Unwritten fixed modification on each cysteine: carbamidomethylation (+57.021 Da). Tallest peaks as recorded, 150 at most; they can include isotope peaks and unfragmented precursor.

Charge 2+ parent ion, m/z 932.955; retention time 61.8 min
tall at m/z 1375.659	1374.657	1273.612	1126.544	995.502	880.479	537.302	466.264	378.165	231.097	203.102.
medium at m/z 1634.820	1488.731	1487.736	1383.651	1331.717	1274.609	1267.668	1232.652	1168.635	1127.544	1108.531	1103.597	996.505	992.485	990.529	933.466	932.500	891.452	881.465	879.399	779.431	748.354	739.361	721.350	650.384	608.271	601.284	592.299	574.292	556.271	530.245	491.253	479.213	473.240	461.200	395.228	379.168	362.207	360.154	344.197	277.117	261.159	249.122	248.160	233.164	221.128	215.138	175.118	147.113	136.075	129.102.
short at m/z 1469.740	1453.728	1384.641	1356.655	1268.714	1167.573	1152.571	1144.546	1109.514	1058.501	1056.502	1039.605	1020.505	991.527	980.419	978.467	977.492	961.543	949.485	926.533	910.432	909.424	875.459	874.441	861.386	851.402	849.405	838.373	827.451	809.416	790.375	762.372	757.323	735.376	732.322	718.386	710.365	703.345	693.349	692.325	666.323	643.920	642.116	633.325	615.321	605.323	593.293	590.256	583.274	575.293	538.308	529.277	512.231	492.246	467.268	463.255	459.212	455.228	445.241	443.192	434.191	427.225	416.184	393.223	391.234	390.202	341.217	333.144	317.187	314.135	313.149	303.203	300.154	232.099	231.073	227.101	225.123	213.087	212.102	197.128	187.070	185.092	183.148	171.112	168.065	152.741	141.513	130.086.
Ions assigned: 147.113 [y(1) +K]; 248.160 [y(2) +T]; 395.228 [y(3) +F]; 466.264 [y(4) +A]; 537.302 [y(5) +A]; 650.384 [y(6) +L]; 779.431 [y(7) +E]; 880.479 [y(8) +T]; 995.502 [y(9) +N(+0.98)]; 1126.544 [y(10) +M]; 1273.612 [y(11) +F]; 1374.657 [y(12) +T]; 1487.736 [y(13) +L]; 1634.820 [y(14) +F]; 231.097 [b(2) +TE]; 378.165 [b(3) +F]; 491.253 [b(4) +L]; 592.299 [b(5) +T]; 739.361 [b(6) +F]; 129.102 [y(1)-H2O]; 130.086 [y(1)-NH3]; 977.492 [y(9)-H2O]; 978.467 [y(9)-NH3]; 1108.531 [y(10)-H2O]; 1109.514 [y(10)-NH3]; 1356.655 [y(12)-H2O]; 1469.740 [y(13)-H2O]; 735.376 [y(13)-H2O++]; 213.087 [b(2)-H2O]; 360.154 [b(3)-H2O]; 473.240 [b(4)-H2O]; 721.350 [b(6)-H2O]; 203.102 [a(2)]; 463.255 [a(4)]; 197.128 [int(LT-H2O)]; 215.138 [int(LT)]; 221.128 [int(TF-CO)]; 233.164 [int(FL-CO)]; 249.122 [int(TF)]; 261.159 [int(FL)]; 277.117 [int(EF)]; 344.197 [int(FLT-H2O)]; 362.207 [int(FLT)]; 390.202 [int(EFL)]; 232.099 [b(2) iso1]; 379.168 [b(3) iso1]; 467.268 [y(4) iso1]; 538.308 [y(5) iso1]; 996.505 [y(9) iso1]; 1127.544 [y(10) iso1]; 1274.609 [y(11) iso1]; 1375.659 [y(12) iso1]; 1488.731 [y(13) iso1]
Peptide call: TEFLTFMN(+0.98)TELAAFTK
Estimated probability: 98%
Mods: deamidation on N8
Elemental formula: C86H129N17O27S
Monoisotopic mass: 1863.8965 Da
Explained intensity: 68%
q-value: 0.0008
Order taken from the database: T1-E2

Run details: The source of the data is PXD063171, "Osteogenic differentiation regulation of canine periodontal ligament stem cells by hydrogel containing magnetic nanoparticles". Sample: Canis lupus lupus. The sample: material: periodontal ligament stem cells. The proteins underwent trypsin digestion. Mass spectrometer used: Q Exactive.